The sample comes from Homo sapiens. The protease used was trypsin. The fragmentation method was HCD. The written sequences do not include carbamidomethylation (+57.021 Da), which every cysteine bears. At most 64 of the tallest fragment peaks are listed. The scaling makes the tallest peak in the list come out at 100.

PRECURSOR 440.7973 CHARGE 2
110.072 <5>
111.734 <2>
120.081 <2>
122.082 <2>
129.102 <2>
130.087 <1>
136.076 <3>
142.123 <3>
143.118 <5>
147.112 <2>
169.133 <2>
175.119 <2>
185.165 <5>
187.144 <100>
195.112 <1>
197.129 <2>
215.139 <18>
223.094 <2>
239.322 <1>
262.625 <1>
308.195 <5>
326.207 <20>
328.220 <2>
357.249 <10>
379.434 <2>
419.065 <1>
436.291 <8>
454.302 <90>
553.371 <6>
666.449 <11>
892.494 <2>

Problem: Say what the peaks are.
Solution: 147.11 [y1 +K], 357.25 [y3 +PL], 454.30 [y4 +P], 553.37 [y5 +V], 666.45 [y6 +I], 215.14 [b2 +TI], 328.22 [b3 +I], 129.10 [y1-H2O], 130.09 [y1-NH3], 436.29 [y4-H2O], 197.13 [b2-H2O], 187.14 [a2], 195.11 [PP internal], 308.20 [PPL internal]

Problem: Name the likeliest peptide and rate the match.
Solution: TIIVPPLK 99%

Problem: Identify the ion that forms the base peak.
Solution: The peak at m/z 187.144 belongs to a2, i.e. the first 2 residues (TI), charge 1+, minus CO.

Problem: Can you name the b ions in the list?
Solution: b2 and b3.

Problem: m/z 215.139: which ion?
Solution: Peak at m/z 215.139, assigned b2: the first 2 residues (TI), charge 1+.

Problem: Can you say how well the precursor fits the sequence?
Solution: Expected m/z 440.7969; deviation +0.8 ppm.